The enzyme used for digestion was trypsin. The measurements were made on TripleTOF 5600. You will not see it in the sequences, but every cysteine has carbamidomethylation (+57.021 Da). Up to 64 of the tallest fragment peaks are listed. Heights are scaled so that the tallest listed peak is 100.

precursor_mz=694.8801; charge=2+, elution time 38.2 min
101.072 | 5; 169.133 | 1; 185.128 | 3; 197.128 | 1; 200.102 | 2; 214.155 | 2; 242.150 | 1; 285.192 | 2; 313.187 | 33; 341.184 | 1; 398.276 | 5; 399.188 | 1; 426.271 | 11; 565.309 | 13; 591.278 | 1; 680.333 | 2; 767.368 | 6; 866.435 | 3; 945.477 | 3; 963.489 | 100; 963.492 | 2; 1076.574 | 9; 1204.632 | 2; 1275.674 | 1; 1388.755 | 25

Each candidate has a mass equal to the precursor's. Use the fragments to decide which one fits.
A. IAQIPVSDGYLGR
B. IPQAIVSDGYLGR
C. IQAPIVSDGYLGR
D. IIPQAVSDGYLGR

Answer: A
Ion types: b and y; matched: 11 for A, 5 for B, 8 for C and 5 for D.

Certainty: 99%
Annotation:
| m/z | ion |
|---|---|
| 565.31 | y5 |
| 680.33 | y6 |
| 767.37 | y7 |
| 866.44 | y8 |
| 963.49 | y9 |
| 1076.57 | y10 |
| 1204.63 | y11 |
| 1275.67 | y12 |
| 185.13 | b2 |
| 313.19 | b3 |
| 426.27 | b4 |
| 945.48 | y9-H2O |
| 285.19 | a3 |
| 398.28 | a4 |
| 1388.76 | precursor |
| 169.13 | PV-CO internal |
| 197.13 | PV internal |
| 200.10 | AQ internal |
| 214.16 | QI-CO internal |
| 242.15 | QI internal |
| 399.19 | PVSD internal |
| 101.07 | imm Q |